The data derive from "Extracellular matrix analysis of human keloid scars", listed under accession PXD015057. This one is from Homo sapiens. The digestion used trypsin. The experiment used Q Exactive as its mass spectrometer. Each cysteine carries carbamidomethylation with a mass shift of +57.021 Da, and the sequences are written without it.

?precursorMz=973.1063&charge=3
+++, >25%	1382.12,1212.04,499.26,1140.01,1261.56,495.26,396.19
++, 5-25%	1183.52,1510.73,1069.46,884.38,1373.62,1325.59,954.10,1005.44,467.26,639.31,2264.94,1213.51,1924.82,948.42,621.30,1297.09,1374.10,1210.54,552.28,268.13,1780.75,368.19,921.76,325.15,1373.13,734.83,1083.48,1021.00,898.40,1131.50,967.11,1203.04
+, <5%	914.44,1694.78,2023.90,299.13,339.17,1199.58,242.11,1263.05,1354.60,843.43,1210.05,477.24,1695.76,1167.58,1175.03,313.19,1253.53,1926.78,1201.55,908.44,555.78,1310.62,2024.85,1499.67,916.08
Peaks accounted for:
499.26,y5
898.40,y9
1069.46,y11
734.83,y15^2
884.38,y18^2
948.42,y20^2
1005.44,y21^2
1083.48,y23^2
1140.01,y24^2
1183.52,y25^2
1212.04,y26^2
1261.56,y27^2
1297.09,y28^2
1325.59,y29^2
1382.12,y30^2
954.10,y31^3
268.13,b3
325.15,b4
396.19,b5
495.26,b6
552.28,b7
639.31,b8
908.44,b11
299.13,y6-17^2
1131.50,y24-17^2
1203.04,y26-18^2
1373.13,y30-18^2
1373.62,y30-17^2
477.24,b6-18
621.30,b8-18
368.19,a5
467.26,a6
967.11,p-18^3
242.11,int. P(+15.99)GA
339.17,int. PP(+15.99)GA
Match: GPP(+15.99)GAVGSP(+15.99)GVNGAP(+15.99)GEAGRDGNP(+15.99)GNDGPP(+15.99)GR, 35%; or something unlisted, 65%
Precursor neutral mass: 2916.297 Da